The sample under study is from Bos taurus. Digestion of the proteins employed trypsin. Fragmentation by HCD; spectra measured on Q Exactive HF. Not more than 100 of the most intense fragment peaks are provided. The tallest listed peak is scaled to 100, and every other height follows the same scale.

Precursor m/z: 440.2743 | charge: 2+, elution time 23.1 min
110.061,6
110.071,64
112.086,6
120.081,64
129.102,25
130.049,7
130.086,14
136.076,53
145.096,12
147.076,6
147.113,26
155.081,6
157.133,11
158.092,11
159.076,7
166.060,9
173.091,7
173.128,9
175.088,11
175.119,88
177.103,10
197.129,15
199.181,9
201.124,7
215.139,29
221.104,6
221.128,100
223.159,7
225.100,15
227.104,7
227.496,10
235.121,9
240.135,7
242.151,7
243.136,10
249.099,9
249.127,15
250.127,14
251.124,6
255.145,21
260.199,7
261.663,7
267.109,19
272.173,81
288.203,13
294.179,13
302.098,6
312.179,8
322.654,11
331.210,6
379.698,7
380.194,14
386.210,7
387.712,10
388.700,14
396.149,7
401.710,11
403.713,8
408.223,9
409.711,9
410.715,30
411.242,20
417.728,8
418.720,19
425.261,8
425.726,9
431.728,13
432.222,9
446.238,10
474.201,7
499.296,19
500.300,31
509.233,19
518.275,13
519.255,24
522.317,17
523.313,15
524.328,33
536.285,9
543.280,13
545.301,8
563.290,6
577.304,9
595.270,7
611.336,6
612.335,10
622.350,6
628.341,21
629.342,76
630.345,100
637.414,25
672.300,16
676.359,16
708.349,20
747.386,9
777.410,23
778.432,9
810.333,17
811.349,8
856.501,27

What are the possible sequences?
ELLLVHR
Conf.: probable, 95%
Also possible: none in contention

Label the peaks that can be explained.
y1	175.119
y2	312.179
y3	411.242
y4	524.328
y5	637.414
b2	243.136
y1-NH3	158.092
a2	215.139
H immonium	110.071
R-NH3 immonium	112.086

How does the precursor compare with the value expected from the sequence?
We calculate m/z 440.2742, so the error is +0.3 ppm.